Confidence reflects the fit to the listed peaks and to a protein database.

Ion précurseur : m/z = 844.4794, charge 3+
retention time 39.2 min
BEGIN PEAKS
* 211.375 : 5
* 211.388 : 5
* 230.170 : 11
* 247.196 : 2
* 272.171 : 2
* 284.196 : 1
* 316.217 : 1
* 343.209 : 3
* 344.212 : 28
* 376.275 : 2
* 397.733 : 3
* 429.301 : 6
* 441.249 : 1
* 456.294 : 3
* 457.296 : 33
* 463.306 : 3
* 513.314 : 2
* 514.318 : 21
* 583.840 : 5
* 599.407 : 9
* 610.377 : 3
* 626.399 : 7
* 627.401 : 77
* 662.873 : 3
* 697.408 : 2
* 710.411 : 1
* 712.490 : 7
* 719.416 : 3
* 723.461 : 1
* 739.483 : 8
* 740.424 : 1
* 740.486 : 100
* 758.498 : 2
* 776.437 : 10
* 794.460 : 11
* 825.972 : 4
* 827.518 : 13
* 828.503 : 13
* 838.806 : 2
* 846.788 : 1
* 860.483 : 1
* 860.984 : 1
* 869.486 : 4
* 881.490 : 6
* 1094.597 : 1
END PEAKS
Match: (tmt)-VQRPLVEDASINVSPSFSK(tmt) [near certain, 99%]
Chemical formula: C107[13C]8H189N27[15N]2O34; Monoisotopic mass: 2530.4161 Da; Explained intensity: 27%; Bonds covered: 11 of 18; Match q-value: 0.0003; Protein's organism: Oceanidesulfovibrio marinus; Residues the ladder does not order: V1-Q2, R3-D8, A9-S10
Fragment assignments:
m/z 457.296: b2
m/z 230.170: whole tag
m/z 794.460: y5
m/z 776.437: b12²⁺
m/z 881.490: y6
m/z 429.301: a2
m/z 583.840: b8²⁺
m/z 869.486: b14²⁺
m/z 825.972: b13²⁺
m/z 397.733: y5²⁺
m/z 662.873: b10²⁺
m/z 463.306: y2
m/z 610.377: y3
m/z 719.416: b11²⁺
m/z 697.408: y4
m/z 376.275: y1
m/z 838.806: precursor-NH3³⁺
m/z 441.249: y6²⁺
m/z 860.984: b14-H2O²⁺+i
m/z 860.483: b14-H2O²⁺
m/z 710.411: b11-H2O²⁺
m/z 1094.597: y8

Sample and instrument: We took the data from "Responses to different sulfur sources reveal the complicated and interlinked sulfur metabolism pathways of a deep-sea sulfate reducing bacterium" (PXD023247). Species sampled: Oceanidesulfovibrio marinus. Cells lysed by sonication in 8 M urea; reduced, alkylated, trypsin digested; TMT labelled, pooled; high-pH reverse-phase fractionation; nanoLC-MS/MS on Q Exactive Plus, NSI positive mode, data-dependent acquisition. Conditions of this sample: run type: fraction series; strain: CS1; material: cells. The peptides result from digestion with trypsin. MS2 spectra: HCD, acquired on Q Exactive Plus.